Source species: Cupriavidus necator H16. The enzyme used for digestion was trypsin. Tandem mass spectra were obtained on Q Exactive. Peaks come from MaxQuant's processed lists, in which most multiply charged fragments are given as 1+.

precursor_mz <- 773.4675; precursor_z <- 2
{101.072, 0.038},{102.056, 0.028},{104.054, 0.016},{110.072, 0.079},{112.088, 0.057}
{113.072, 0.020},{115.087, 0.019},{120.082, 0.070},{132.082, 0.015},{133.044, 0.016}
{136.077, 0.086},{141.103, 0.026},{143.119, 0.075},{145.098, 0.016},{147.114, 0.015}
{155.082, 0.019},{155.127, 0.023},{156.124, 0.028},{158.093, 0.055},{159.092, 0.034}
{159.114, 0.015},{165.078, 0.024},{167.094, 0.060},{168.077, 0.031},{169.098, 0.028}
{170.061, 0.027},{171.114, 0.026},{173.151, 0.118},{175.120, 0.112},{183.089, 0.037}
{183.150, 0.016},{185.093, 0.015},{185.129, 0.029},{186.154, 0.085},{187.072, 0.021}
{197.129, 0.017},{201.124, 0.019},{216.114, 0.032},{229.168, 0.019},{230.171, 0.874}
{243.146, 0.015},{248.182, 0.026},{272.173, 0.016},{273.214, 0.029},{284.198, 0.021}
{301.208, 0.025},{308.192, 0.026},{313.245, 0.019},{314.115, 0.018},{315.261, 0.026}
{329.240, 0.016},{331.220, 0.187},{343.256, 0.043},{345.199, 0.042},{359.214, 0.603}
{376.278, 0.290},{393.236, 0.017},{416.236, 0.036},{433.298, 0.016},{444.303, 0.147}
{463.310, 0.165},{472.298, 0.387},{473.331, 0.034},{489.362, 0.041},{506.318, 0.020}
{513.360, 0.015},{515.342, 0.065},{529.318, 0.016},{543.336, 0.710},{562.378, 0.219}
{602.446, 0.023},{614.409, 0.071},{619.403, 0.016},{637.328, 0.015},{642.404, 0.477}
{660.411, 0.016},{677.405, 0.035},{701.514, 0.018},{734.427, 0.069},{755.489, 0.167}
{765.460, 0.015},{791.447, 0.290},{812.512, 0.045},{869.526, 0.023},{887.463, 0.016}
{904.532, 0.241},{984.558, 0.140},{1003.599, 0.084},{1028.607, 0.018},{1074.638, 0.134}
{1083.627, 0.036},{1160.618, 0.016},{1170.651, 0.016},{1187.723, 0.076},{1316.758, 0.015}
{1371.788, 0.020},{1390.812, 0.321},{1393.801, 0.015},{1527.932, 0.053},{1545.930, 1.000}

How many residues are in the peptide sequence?
Length: 11 residues.

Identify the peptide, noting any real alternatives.
[+229.1629]-EIAVLGGDVSK[+229.1629]
Confidence: secure

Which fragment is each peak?
1545.930 → precursor
230.171 → whole tag
543.336 → b3
359.214 → b1
642.404 → b4
472.298 → b2
376.278 → y1
791.447 → y6
904.532 → y7
562.378 → y3
331.220 → a1
755.489 → b5
463.310 → y2
444.303 → a2
984.558 → b8
1074.638 → y9
1003.599 → y8
1187.723 → y10
143.119 → int AV-CO
614.409 → a4
734.427 → y5
515.342 → a3
812.512 → b6
1083.627 → b9
677.405 → y4
185.129 → int IA
102.056 → E immonium
171.114 → int AV
869.526 → b7
284.198 → int IAV
1170.651 → b10

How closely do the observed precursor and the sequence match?
The expected m/z is 773.4663, making the error +1.6 ppm.

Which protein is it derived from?
Phosphopantetheine adenylyltransferase (coaD, Q0KEQ3), residues 133 to 143.

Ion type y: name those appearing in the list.
y1, y2, y3, y4, y5, y6, y7, y8, y9 and y10.